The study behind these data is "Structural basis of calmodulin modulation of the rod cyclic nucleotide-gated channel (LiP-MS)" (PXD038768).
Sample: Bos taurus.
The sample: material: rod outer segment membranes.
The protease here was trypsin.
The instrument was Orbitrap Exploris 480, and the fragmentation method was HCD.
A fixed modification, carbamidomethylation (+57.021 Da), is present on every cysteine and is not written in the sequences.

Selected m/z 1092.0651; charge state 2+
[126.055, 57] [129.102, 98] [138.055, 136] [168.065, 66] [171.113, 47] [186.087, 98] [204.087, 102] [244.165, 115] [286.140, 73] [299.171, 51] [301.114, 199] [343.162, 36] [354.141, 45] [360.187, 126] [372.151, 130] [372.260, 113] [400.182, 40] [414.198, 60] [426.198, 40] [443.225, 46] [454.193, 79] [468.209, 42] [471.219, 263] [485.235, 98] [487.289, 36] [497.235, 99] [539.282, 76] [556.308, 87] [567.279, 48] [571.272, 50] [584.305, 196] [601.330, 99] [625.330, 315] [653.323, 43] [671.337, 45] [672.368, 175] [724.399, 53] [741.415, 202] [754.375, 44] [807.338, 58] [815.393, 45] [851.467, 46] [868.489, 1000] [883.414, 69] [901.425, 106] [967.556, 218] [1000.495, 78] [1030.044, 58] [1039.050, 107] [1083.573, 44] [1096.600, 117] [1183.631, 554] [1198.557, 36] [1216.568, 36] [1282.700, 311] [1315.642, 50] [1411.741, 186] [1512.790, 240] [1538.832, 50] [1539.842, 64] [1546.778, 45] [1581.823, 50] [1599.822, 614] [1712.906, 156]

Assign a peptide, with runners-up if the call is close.
  VADGQISTEVSEVPVANDKPK (0.99)

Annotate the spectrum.
y(1)-H2O: 129.10
b(2): 171.11
int. GQ: 186.09
y(2): 244.17
b(3): 286.14
int. GQI: 299.17
int. DGQ: 301.11
b(4): 343.16
int. ADGQ: 372.15
y(3): 372.26
int. VAND: 400.18
int. DGQI: 414.20
a(5): 443.23
b(5)-NH3: 454.19
b(5): 471.22
y(4): 487.29
int. PVAND: 497.24
a(6): 556.31
b(6)-NH3: 567.28
b(6): 584.31
y(5): 601.33
int. PVANDK: 625.33
b(7)-H2O: 653.32
b(7): 671.34
y(6): 672.37
b(8)-H2O: 754.38
y(8)-NH3: 851.47
y(8): 868.49
b(9)-H2O: 883.41
b(9): 901.43
y(9): 967.56
b(10): 1000.50
y(10): 1096.60
y(11): 1183.63
b(12)-H2O: 1198.56
b(12): 1216.57
y(12): 1282.70
b(13): 1315.64
y(13): 1411.74
y(14): 1512.79
y(15)-H2O: 1581.82
y(15): 1599.82
y(16): 1712.91